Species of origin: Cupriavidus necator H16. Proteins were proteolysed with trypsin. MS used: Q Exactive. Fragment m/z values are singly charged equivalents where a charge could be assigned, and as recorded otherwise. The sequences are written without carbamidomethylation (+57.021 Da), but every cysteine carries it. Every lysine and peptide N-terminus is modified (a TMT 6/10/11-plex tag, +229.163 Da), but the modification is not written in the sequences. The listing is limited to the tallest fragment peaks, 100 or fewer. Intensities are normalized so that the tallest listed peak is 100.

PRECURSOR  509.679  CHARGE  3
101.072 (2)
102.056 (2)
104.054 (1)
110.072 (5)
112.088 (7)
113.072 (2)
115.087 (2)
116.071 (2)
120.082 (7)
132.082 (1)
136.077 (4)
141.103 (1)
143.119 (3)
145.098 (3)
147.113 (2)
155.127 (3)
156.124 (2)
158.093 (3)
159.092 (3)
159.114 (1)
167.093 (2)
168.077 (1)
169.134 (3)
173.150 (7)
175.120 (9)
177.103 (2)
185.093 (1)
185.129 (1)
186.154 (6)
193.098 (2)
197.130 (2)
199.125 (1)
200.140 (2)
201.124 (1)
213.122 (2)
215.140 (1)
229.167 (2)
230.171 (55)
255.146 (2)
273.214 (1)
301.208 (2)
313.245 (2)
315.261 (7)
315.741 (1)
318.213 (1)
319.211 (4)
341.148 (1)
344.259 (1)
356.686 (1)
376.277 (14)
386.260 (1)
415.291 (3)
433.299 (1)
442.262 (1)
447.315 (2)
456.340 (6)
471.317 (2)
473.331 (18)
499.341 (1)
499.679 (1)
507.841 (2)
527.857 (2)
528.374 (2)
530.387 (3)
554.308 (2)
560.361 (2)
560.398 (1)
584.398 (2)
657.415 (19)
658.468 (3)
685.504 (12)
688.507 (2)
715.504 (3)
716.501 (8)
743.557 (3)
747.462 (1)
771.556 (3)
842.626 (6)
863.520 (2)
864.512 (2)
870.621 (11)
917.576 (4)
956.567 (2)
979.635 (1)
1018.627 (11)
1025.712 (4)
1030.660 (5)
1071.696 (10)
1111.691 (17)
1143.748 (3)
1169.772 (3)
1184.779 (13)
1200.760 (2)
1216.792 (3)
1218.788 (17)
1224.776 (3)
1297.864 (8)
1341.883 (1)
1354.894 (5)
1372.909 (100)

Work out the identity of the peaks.
| m/z | ion |
|---|---|
| 376.277 | y1 +K |
| 473.331 | y2 +P |
| 560.361 | y3 +S |
| 657.415 | y4 +P |
| 507.841 | y5^2 +K |
| 1071.696 | y6 +G |
| 1184.779 | y7 +L |
| 456.340 | b2 +LL |
| 870.621 | b4 +GK |
| 527.857 | b6^2 +PS |
| 315.261 | a1 |
| 842.626 | a4 |
| 230.171 | intact tag |

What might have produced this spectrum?
LLGKPSPK, 0.99

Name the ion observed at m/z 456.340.
What appears at m/z 456.340 is b2, namely the first 2 residues (LL), charge 1+.

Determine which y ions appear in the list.
y1, y2, y3, y4, y5, y6 and y7.

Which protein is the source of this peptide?
Poly(A) polymerase I (pcnB, Q0K765), residues 9 to 16.